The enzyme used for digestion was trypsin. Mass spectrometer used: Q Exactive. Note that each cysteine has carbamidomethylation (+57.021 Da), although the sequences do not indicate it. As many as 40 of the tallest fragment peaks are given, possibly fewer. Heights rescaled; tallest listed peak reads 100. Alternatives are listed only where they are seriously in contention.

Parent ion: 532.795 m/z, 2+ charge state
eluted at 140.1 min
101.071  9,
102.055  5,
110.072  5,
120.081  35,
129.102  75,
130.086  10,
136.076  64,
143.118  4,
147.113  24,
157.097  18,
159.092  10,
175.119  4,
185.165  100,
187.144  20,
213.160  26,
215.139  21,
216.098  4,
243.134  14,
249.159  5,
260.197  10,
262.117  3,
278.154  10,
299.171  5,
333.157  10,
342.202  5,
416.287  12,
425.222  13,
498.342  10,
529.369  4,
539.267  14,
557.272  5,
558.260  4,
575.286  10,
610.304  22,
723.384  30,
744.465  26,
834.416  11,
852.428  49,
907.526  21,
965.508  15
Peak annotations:
147.11: y1
278.15: y2
425.22: y3
539.27: y4
610.30: y5
723.38: y6
852.43: y7
965.51: y8
213.16: b2
342.20: b3
129.10: y1-H2O
130.09: y1-NH3
834.42: y7-H2O
185.17: a2
215.14: internal LE-CO
243.13: internal LE
262.12: internal NF
299.17: internal LAN
333.16: internal ANF
102.06: immonium E
120.08: immonium F
Peptide call: VLELANFMK
Conf.: 99%
PTMs: none; Chemical formula: C49H81N11O13S; Monoisotopic mass: 1063.5736 Da; Matched intensity: 67%